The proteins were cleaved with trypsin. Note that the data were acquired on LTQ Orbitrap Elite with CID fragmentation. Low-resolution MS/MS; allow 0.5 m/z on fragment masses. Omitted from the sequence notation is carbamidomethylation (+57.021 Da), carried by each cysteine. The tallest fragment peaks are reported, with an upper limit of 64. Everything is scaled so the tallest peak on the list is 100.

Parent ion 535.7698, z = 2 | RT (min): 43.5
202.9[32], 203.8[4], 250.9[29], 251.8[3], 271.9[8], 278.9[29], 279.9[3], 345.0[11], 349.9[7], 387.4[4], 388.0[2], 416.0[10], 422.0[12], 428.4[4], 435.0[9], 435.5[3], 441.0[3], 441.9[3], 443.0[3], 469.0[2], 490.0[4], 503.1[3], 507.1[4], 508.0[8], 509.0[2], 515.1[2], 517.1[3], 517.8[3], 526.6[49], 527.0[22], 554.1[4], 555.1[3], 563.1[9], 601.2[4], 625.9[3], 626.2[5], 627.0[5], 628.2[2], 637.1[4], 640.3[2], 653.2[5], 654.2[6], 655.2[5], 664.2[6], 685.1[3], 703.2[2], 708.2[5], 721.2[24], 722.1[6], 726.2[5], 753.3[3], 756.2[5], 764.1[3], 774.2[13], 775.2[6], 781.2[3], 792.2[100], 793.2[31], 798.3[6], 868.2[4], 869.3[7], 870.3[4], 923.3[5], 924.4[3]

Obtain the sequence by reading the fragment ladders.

Precursor at m/z 535.7698 and 2+, hence neutral mass 1069.525 Da.

Reading the y ions from the C-terminus, with water plus a proton (19.018) as the start:
y? 345.0: +326.0 = a gap consistent with Y + Y
y? 416.0: +71.0 = A
y? 563.1: +147.1 = F
y? 664.2: +101.1 = T
y? 721.2: +57.0 = G
y? 792.2: +71.0 = A
y? 923.3: +131.1 = M
From the last y ion to the whole peptide (MH+): 147.2 = F

b ions read from the N-terminal end; the starting point is a proton (1.007):
b2 278.9: +277.9 = a gap that may be D + Y, or F + M, or M + M(+15.99) (this step gives no order)
b3 349.9: +71.0 = A
b5 508.0: +158.1 = a gap that may be A + S, or G + T (this step gives no order)
b7 726.2: +218.2 = a gap that may be A + F, or A + M(+15.99), or M + S (this step gives no order)
Taking water and the last b ion from MH+ leaves 326.3 = a gap consistent with Y + Y

So far the sequence reads FMAGTFA<326.0>, with masses in place of the unread parts.

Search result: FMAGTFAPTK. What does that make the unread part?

The gap of 326.0 is PTK, calculated 326.195.
Calculated mass 1069.527 Da; observed 1069.525 Da.

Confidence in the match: secure, 99%
Fragment ions:
mz,ion
345.0,y3
416.0,y4
563.1,y5
664.2,y6
721.2,y7
792.2,y8
923.3,y9
278.9,b2
349.9,b3
508.0,b5
726.2,b7
703.2,y7-H2O
774.2,y8-H2O
490.0,b5-H2O
637.1,b6-H2O
708.2,b7-H2O
250.9,a2
526.6,precursor-H2O^2
509.0,b5+i
722.1,y7+i
793.2,y8+i